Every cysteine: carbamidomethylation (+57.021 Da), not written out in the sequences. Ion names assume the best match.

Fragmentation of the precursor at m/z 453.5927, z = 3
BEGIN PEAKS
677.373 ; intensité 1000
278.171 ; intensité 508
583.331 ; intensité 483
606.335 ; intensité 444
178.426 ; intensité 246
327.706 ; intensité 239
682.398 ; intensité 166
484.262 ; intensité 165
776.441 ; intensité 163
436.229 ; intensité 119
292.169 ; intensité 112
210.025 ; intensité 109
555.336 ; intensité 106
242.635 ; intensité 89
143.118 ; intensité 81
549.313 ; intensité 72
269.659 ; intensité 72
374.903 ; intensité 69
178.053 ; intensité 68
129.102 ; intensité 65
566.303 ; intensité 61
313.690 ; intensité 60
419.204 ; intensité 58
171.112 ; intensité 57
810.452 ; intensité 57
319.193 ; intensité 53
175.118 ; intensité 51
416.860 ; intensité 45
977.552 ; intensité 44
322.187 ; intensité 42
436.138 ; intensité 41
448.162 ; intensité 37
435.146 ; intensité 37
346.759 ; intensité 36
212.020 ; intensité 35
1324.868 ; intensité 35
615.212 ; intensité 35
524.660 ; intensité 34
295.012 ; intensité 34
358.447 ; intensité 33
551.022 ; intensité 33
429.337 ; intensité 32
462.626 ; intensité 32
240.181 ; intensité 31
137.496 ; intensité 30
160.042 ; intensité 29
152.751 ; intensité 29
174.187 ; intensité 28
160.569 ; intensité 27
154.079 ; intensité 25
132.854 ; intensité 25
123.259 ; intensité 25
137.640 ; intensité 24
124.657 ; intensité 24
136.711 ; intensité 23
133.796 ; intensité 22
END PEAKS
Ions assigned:
143.118 → internal VA-CO
171.112 → internal VA
175.118 → y1+
242.635 → b4++
292.169 → b5++
322.187 → y2+
419.204 → y3-NH3+
436.229 → y3+
484.262 → b4+
549.313 → y4+
555.336 → a5+
566.303 → b5-NH3+
583.331 → b5+
606.335 → y5+
677.373 → y6+
682.398 → b6+
776.441 → y7+
810.452 → b8+
ID: AQRQVVAGLNFR
P(correct): 99%
Also possible: n/a
Modifications: none
Chemical formula: C59H99N21O16
Precursor error: -1.2 ppm
Intensity explained: 58%
Backbone bonds with an ion: 8 of 11
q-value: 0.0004
Protein's organism: Homo sapiens
Residues the ladder does not order: A1-Q4

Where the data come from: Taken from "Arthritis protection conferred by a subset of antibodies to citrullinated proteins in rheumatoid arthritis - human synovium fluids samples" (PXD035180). Organism(s): Homo sapiens. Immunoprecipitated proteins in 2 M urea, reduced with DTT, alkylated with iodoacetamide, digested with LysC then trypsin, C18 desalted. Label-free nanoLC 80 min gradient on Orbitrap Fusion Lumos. The proteins were cleaved with trypsin. For these measurements the instrument was Orbitrap Fusion Lumos and fragmentation was done by HCD.